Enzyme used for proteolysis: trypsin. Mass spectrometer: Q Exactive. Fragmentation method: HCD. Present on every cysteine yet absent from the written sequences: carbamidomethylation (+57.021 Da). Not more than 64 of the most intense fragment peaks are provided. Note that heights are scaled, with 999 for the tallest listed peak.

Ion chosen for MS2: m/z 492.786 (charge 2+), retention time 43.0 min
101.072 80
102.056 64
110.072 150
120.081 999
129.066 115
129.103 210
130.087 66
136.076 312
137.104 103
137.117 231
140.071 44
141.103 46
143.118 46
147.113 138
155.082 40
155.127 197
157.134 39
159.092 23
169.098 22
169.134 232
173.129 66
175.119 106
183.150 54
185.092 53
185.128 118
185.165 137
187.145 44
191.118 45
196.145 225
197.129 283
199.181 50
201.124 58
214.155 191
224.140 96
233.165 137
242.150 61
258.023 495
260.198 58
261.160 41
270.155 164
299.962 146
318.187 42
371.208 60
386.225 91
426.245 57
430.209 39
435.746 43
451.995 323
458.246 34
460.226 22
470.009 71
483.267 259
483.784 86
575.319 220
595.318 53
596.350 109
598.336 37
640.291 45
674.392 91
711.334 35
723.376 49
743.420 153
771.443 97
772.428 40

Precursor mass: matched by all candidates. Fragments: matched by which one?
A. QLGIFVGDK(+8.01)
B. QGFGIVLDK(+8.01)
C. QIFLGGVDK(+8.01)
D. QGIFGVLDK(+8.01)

C = QIFLGGVDK(+8.01).

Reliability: confident
Matched peaks: 101.072 [a1], 120.081 [imm F], 137.117 [y1-H2O], 155.127 [y1], 214.155 [a2], 224.140 [b2-H2O], 242.150 [b2], 270.155 [y2], 371.208 [b3-H2O], 426.245 [y4], 483.267 [y5], 483.784 [precursor-H2O^2+], 596.350 [y6], 598.336 [b6-H2O], 743.420 [y7]